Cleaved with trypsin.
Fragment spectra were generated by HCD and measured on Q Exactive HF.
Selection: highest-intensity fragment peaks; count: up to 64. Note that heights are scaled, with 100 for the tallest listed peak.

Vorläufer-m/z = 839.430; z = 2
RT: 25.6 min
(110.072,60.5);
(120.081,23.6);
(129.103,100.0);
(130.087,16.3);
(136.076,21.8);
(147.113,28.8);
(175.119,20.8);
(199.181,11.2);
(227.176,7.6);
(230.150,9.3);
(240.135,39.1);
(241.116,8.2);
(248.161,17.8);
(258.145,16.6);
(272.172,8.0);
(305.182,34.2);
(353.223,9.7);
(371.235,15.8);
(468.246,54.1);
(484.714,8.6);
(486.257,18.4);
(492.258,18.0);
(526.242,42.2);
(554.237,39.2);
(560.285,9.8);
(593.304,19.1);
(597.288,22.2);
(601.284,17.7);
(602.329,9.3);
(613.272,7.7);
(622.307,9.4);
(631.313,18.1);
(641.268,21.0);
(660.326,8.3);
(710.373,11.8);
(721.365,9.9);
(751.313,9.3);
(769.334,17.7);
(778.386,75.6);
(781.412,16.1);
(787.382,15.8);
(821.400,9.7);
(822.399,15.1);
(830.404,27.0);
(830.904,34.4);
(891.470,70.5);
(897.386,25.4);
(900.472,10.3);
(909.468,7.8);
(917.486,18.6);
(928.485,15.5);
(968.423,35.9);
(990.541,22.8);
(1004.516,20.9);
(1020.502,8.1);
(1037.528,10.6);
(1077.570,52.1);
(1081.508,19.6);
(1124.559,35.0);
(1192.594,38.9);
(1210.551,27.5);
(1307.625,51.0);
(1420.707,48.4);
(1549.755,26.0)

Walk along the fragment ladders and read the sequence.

Precursor neutral mass is 1676.845 Da (m/z 839.430, charge state 2+).

Beginning at water plus a proton (19.018), read the y ions from the C-terminus:
y1 175.119: +156.101 = R
y? 492.258: +317.139 = a gap that could be M + W
y? 593.304: +101.046 = T
y? 721.365: +128.061 = Q
y? 778.386: +57.021 = G
y? 891.470: +113.084 = L/I
y? 990.541: +99.071 = V
y? 1077.570: +87.029 = S
y? 1192.594: +115.024 = D
y? 1307.625: +115.031 = D
y? 1420.707: +113.082 = L/I
y? 1549.755: +129.048 = E
The whole peptide (MH+) lies 128.10 above the last y ion, matching K

From a start of one proton (1.007), the b ions read from the N-terminal end:
b2 258.145: +257.138 = a gap that could be E + K, or R + T
b4 486.257: +228.112 = a gap that could be D + L/I, or E + V, or M + P
b5 601.284: +115.027 = D
b? 787.382: +186.098 = a gap that could be W, or S + V
b? 900.472: +113.090 = L/I

The steps fix KELDDSVLGQT<317.139>R, where a mass stands for residues that they leave open. Mass does not tell L from I, so L stands for either.

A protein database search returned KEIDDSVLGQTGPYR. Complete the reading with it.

317.139: GPY, 317.138 by calculation
Peptide mass: 1676.837 Da (calculated).

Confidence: high, 99%
Fragment annotation:
  136.076 imm Y
  175.119 y1+
  230.150 a2+
  240.135 b2-H2O+
  241.116 b2-NH3+
  258.145 b2+
  468.246 b4-H2O+
  486.257 b4+
  492.258 y4+
  593.304 y5+
  601.284 b5+
  622.307 b12++
  721.365 y6+
  778.386 y7+
  787.382 b7+
  891.470 y8+
  900.472 b8+
  990.541 y9+
  1077.570 y10+
  1192.594 y11+
  1307.625 y12+
  1420.707 y13+
  1549.755 y14+